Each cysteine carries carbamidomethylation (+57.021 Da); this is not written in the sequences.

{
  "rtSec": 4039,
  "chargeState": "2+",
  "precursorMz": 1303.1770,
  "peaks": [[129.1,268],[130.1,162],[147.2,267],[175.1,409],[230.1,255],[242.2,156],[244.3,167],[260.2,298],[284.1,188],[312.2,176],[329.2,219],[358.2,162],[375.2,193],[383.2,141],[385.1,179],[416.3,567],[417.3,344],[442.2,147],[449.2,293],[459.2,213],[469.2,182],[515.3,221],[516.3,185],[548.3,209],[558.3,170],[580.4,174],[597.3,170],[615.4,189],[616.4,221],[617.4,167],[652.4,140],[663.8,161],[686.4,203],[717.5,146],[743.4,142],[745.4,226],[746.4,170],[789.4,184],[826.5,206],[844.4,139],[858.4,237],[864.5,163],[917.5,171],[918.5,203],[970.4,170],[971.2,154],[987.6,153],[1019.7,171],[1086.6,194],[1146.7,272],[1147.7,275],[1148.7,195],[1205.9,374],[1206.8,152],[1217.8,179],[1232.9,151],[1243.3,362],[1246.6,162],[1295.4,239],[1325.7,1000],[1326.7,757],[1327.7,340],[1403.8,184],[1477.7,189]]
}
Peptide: AASLGSQQDKNFLVTQGDETVGVLK
Confidence: 99%
Next best: nothing close
Modified residues: none
Molecular formula: C112H185N31O40
Calculated monoisotopic mass: 2604.3395 Da
Explained intensity: 26%
Protein: Aminotransferase class-III (MSMEG_5211, A0R2R8)
Organism: Mycolicibacterium smegmatis
Neutral mass: 2604.339 Da
Ion assignments:
- 147.2: y_1
- 260.2: y_2
- 416.3: y_4
- 515.3: y_5
- 616.4: y_6
- 745.4: y_7
- 917.5: y_9
- 1146.7: y_11
- 230.1: b_3
- 615.4: b_7
- 743.4: b_8
- 858.4: b_9
- 129.1: y_1-H2O
- 242.2: y_2-H2O
- 469.2: b_6-H2O
- 597.3: b_7-H2O

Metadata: This one is from Mycolicibacterium smegmatis. Experimental condition: material: whole cells; medium: Middlebrook 7H9; time: mid-exponential phase (OD600 0.8); genotype: wild type. Protease: trypsin. Measurements were performed with Orbitrap Fusion as the instrument. Fragment m/z values are accurate only to about 0.5.